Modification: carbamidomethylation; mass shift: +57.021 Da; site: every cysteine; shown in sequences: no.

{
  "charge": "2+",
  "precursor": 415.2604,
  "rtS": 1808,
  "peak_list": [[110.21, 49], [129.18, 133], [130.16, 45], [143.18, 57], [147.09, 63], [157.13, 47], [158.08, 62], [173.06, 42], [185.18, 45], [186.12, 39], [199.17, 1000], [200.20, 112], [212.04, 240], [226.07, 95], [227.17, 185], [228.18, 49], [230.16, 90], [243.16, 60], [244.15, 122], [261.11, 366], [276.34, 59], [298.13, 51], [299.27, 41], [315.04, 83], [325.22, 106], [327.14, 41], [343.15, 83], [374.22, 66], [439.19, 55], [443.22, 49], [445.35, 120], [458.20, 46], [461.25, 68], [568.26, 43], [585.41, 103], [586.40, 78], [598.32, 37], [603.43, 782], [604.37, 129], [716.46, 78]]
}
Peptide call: LIGTALNK [0.99]
Elemental formula: C37H68N10O11
Error: -0.8 ppm
Share of listed intensity explained: 64%
Backbone bonds with an ion: 6 of 7
Fragment matches: 199.17 = a2, 603.43 = y6, 261.11 = y2, 227.17 = b2, 129.18 = y1-H2O, 604.37 = y6 iso1, 244.15 = y2-NH3, 445.35 = y4, 585.41 = y6-H2O, 716.46 = y7, 374.22 = y3, 147.09 = y1, 243.16 = y2-H2O

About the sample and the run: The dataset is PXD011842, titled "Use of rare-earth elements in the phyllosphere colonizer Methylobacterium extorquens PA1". Material from Methylorubrum extorquens PA1 was analysed. Recorded for this sample: strain: PA1; material: bacterial cells. Digestion was done with trypsin. These are HCD spectra acquired on Orbitrap Fusion. Fragment masses are of low resolution, good to about 0.5 m/z.